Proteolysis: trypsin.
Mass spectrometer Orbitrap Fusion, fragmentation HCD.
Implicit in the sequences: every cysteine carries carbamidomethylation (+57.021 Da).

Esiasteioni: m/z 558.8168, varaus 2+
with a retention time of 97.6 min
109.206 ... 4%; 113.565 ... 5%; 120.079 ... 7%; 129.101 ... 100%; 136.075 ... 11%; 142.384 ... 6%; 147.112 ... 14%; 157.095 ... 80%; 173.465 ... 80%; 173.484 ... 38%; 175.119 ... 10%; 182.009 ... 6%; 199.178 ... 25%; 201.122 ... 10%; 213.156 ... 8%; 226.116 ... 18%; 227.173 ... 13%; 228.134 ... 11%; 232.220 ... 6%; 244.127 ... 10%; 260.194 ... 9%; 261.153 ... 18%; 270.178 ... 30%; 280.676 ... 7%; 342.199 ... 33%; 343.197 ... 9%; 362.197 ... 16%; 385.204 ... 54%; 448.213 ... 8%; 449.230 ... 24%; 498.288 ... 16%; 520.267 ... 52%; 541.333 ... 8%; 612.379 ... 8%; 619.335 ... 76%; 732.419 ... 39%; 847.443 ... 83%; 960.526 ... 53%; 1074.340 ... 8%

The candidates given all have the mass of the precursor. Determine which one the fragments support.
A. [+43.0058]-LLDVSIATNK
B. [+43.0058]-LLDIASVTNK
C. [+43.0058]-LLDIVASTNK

It is C, [+43.0058]-LLDIVASTNK.

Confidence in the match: fairly high
Peak labels: a1+ 129.101 | y1+ 147.112 | b1+ 157.095 | internal IV 213.156 | y2-NH3+ 244.127 | y2+ 261.153 | b2+ 270.178 | internal LDI 342.199 | y3+ 362.197 | b3+ 385.204 | y4+ 449.230 | b4+ 498.288 | y5+ 520.267 | y6+ 619.335 | y7+ 732.419 | y8+ 847.443 | y9+ 960.526